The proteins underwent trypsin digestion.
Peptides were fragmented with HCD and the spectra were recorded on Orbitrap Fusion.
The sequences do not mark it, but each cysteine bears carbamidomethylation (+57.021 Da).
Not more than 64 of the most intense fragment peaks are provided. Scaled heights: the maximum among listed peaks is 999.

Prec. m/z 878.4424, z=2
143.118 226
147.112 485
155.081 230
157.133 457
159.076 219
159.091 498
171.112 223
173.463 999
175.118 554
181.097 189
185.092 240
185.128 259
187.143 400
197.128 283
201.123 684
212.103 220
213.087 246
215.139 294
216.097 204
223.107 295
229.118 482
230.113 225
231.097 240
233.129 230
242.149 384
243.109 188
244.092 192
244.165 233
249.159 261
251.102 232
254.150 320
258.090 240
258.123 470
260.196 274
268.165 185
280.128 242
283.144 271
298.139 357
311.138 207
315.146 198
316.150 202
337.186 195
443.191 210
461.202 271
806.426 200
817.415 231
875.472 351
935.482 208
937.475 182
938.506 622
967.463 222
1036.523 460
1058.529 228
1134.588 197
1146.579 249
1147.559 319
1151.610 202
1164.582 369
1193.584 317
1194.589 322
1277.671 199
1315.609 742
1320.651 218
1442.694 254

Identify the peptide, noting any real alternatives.
#1 EVSYIQTEGFAAAELK [0.99]

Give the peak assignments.
- 147.11: y1
- 201.12: a2
- 229.12: b2
- 260.20: y2
- 298.14: b3-18
- 316.15: b3
- 461.20: b4-18
- 935.48: y9
- 1036.52: y10
- 1146.58: y11-18
- 1147.56: y11-17
- 1164.58: y11
- 1277.67: y12

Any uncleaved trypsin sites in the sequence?
Zero missed sites.

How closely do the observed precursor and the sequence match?
-1.4 ppm, based on a calculated m/z of 878.4436.

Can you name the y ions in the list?
y1, y2, y9, y10, y11 and y12.